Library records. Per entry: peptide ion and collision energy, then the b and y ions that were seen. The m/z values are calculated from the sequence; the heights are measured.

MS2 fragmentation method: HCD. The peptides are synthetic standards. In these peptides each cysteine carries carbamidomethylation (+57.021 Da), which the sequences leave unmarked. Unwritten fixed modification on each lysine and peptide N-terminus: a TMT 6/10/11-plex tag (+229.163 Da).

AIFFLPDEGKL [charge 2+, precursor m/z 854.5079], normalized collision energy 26
* x 301.2073, intensity 23, ann b1
* x 414.2914, intensity 40, ann b2
* x 546.3813, intensity 12, ann y3
* x 561.3598, intensity 30, ann b3
* x 675.4238, intensity 33, ann y4
* x 708.4282, intensity 41, ann b4
* x 788.9606, intensity 29, ann b10^2
* x 790.4508, intensity 3, ann y5
* x 821.5123, intensity 84, ann b5
* x 887.5035, intensity 100, ann y6
* x 1000.5876, intensity 21, ann y7
* x 1033.5920, intensity 16, ann b7
* x 1147.6560, intensity 15, ann y8
* x 1162.6345, intensity 5, ann b8
* x 1294.7245, intensity 26, ann y9
* x 1407.8085, intensity 13, ann y10

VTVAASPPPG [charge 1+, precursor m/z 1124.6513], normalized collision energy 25
* x 173.0921, intensity 1, ann y2
* x 270.1448, intensity 4, ann y3
* x 329.2386, intensity 2, ann b1
* x 367.1976, intensity 29, ann y4
* x 430.2863, intensity 2, ann b2
* x 454.2296, intensity 2, ann y5
* x 529.3547, intensity 6, ann b3
* x 600.3918, intensity 11, ann b4
* x 671.4290, intensity 24, ann b5
* x 758.4610, intensity 100, ann b6
* x 855.5137, intensity 2, ann b7

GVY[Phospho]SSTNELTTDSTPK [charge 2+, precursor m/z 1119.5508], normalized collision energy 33
* x 287.1917, intensity 9, ann b1
* x 376.2757, intensity 11, ann y1
* x 386.2601, intensity 14, ann b2
* x 473.3285, intensity 100, ann y2
* x 574.3762, intensity 9, ann y3
* x 629.2897, intensity 8, ann b3
* x 661.4082, intensity 48, ann y4
* x 716.3218, intensity 7, ann b4
* x 776.4351, intensity 9, ann y5
* x 803.3538, intensity 4, ann b5
* x 877.4828, intensity 11, ann y6
* x 904.4015, intensity 2, ann b6
* x 978.5305, intensity 14, ann y7
* x 1018.4444, intensity 7, ann b7
* x 1091.6146, intensity 9, ann y8
* x 1147.4871, intensity 13, ann b8
* x 1220.6571, intensity 4, ann y9
* x 1260.5710, intensity 11, ann b9
* x 1334.7001, intensity 4, ann y10
* x 1435.7478, intensity 3, ann y11
* x 1522.7798, intensity 3, ann y12
* x 1577.6934, intensity 15, ann b12
* x 1609.8118, intensity 1, ann y13

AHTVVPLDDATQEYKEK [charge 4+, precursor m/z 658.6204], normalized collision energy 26
* x 270.1606, intensity 17, ann b3^2
* x 319.6948, intensity 62, ann b4^2
* x 369.2290, intensity 50, ann b5^2
* x 376.2757, intensity 3, ann y1
* x 417.7554, intensity 7, ann b6^2
* x 431.7917, intensity 3, ann y3^2
* x 438.2662, intensity 5, ann b2
* x 461.9343, intensity 1, ann y7^3
* x 474.2974, intensity 2, ann b7^2
* x 505.3183, intensity 2, ann y2
* x 513.3234, intensity 9, ann y4^2
* x 531.8109, intensity 3, ann b8^2
* x 539.3139, intensity 9, ann b3
* x 577.8447, intensity 10, ann y5^2
* x 589.3243, intensity 5, ann b9^2
* x 624.8429, intensity 3, ann b10^2
* x 632.3436, intensity 100, ann y12^3
* x 638.3823, intensity 28, ann b4
* x 641.8740, intensity 13, ann y6^2
* x 665.3664, intensity 18, ann y13^3
* x 675.3668, intensity 1, ann b11^2
* x 692.3978, intensity 18, ann y7^2
* x 727.9164, intensity 11, ann y8^2
* x 737.4507, intensity 48, ann b5
* x 785.4299, intensity 13, ann y9^2
* x 842.9434, intensity 28, ann y10^2
* x 899.4854, intensity 12, ann y11^2
* x 948.0118, intensity 78, ann y12^2
* x 997.5460, intensity 5, ann y13^2

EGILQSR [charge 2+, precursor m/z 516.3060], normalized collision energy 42
* x 175.1190, intensity 64, ann y1
* x 262.1510, intensity 14, ann y2
* x 359.2128, intensity 23, ann b1
* x 390.2096, intensity 8, ann y3
* x 416.2343, intensity 54, ann b2
* x 503.2936, intensity 10, ann y4
* x 529.3184, intensity 100, ann b3
* x 616.3777, intensity 3, ann y5
* x 642.4024, intensity 35, ann b4
* x 673.3992, intensity 29, ann y6
* x 770.4610, intensity 9, ann b5

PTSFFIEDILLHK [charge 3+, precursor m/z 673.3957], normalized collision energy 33
* x 257.1710, intensity 57, ann y2^2
* x 313.7130, intensity 30, ann y3^2
* x 370.2550, intensity 17, ann y4^2
* x 376.2757, intensity 52, ann y1
* x 426.7971, intensity 17, ann y5^2
* x 428.2707, intensity 3, ann b2
* x 484.3105, intensity 6, ann y6^2
* x 513.3347, intensity 100, ann y2
* x 515.3027, intensity 3, ann b3
* x 548.8318, intensity 4, ann y7^2
* x 605.3738, intensity 1, ann y8^2
* x 626.4187, intensity 46, ann y3
* x 662.3711, intensity 17, ann b4
* x 739.5027, intensity 19, ann y4
* x 809.4395, intensity 30, ann b5
* x 821.9557, intensity 2, ann b12^2
* x 852.5869, intensity 2, ann y5
* x 922.5236, intensity 12, ann b6
* x 967.6138, intensity 3, ann y6
* x 1051.5662, intensity 4, ann b7
* x 1096.6564, intensity 2, ann y7
* x 1166.5931, intensity 31, ann b8
* x 1279.6771, intensity 9, ann b9
* x 1392.7612, intensity 5, ann b10
* x 1505.8453, intensity 3, ann b11

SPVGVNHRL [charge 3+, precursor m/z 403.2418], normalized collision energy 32
* x 132.1019, intensity 9, ann y1
* x 213.1346, intensity 7, ann y3^2
* x 270.1561, intensity 9, ann y4^2
* x 288.2030, intensity 8, ann y2
* x 317.2022, intensity 100, ann b1
* x 319.6903, intensity 5, ann y5^2
* x 348.2010, intensity 5, ann y6^2
* x 414.2550, intensity 5, ann b2
* x 425.2619, intensity 23, ann y3
* x 446.2616, intensity 3, ann y8^2
* x 513.3234, intensity 14, ann b3
* x 539.3049, intensity 65, ann y4
* x 570.3448, intensity 77, ann b4
* x 638.3733, intensity 8, ann y5
* x 669.4133, intensity 4, ann b5
* x 695.3947, intensity 34, ann y6
* x 783.4562, intensity 1, ann b6
* x 794.4631, intensity 2, ann y7

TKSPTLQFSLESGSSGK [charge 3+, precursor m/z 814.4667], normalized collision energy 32
* x 331.2179, intensity 7, ann b1
* x 344.7415, intensity 3, ann b2^2
* x 376.2757, intensity 24, ann y1
* x 388.2575, intensity 11, ann b3^2
* x 433.2972, intensity 20, ann y2
* x 487.3078, intensity 44, ann b5^2
* x 520.3292, intensity 19, ann y3
* x 543.8498, intensity 35, ann b6^2
* x 607.3613, intensity 24, ann y4
* x 607.8791, intensity 100, ann b7^2
* x 664.3827, intensity 33, ann y5
* x 681.4133, intensity 25, ann b8^2
* x 688.4758, intensity 8, ann b2
* x 724.9293, intensity 29, ann b9^2
* x 751.4147, intensity 51, ann y6
* x 775.5078, intensity 10, ann b3
* x 781.4713, intensity 6, ann b10^2
* x 845.9926, intensity 10, ann b11^2
* x 880.4573, intensity 34, ann y7
* x 889.5087, intensity 2, ann b12^2
* x 973.6083, intensity 9, ann b5
* x 993.5414, intensity 13, ann y8
* x 1080.5735, intensity 18, ann y9
* x 1086.6923, intensity 13, ann b6
* x 1214.7509, intensity 10, ann b7
* x 1227.6418, intensity 11, ann y10
* x 1355.7004, intensity 3, ann y11
* x 1361.8193, intensity 3, ann b8
* x 1448.8513, intensity 2, ann b9

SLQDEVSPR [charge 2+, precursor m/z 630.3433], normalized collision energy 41
* x 175.1190, intensity 37, ann y1
* x 272.1717, intensity 31, ann y2
* x 317.2022, intensity 40, ann b1
* x 359.2037, intensity 15, ann y3
* x 430.2863, intensity 28, ann b2
* x 458.2722, intensity 41, ann y4
* x 558.3448, intensity 28, ann b3
* x 587.3148, intensity 74, ann y5
* x 673.3718, intensity 100, ann b4
* x 702.3417, intensity 13, ann y6
* x 802.4144, intensity 84, ann b5
* x 830.4003, intensity 10, ann y7
* x 901.4828, intensity 21, ann b6
* x 943.4843, intensity 13, ann y8
* x 988.5148, intensity 13, ann b7